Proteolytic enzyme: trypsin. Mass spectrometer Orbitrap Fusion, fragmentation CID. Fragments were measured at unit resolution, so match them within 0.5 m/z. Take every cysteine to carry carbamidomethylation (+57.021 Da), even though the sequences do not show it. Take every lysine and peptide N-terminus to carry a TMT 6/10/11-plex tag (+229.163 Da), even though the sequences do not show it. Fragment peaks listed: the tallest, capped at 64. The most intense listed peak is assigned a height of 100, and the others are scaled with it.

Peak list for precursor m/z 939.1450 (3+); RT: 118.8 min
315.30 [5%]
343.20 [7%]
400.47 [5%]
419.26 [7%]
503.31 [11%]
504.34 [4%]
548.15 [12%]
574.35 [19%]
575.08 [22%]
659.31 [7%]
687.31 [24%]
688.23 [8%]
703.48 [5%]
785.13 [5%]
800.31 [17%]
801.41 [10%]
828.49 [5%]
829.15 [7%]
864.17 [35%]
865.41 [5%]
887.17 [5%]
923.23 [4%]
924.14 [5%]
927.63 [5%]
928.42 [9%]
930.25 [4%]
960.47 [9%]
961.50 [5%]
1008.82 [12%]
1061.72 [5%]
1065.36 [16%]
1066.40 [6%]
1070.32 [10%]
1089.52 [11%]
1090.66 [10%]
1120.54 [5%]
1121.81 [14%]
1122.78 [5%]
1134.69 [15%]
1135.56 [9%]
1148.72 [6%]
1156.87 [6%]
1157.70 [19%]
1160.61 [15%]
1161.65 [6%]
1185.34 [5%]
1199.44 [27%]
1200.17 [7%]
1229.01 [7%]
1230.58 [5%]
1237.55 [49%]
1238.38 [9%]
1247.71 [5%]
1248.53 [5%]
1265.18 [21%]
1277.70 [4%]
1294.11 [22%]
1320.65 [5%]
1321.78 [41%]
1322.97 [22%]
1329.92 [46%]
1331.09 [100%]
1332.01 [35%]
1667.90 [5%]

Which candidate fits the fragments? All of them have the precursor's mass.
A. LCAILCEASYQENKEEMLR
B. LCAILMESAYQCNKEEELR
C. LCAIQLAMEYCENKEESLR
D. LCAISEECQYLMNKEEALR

Candidate A. The b and y ion matches total 28 for A, 12 for B, 10 for C and 10 for D.

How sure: confident
Ion assignments:
- 419.26: y3
- 548.15: y4
- 575.08: y7++
- 1277.70: y8
- 703.48: y9++
- 785.13: y10++
- 828.49: y11++
- 864.17: y12++
- 928.42: y13++
- 1008.82: y14++
- 1065.36: y15++
- 1121.81: y16++
- 1237.55: y18++
- 343.20: b1
- 503.31: b2
- 574.35: b3
- 687.31: b4
- 800.31: b5
- 960.47: b6
- 1089.52: b7
- 1160.61: b8
- 1247.71: b9
- 1667.90: b12
- 1070.32: b14++
- 1134.69: b15++
- 1199.44: b16++
- 315.30: a1
- 504.34: b2 13C
- 688.23: b4 13C
- 801.41: b5 13C
- 961.50: b6 13C
- 1161.65: b8 13C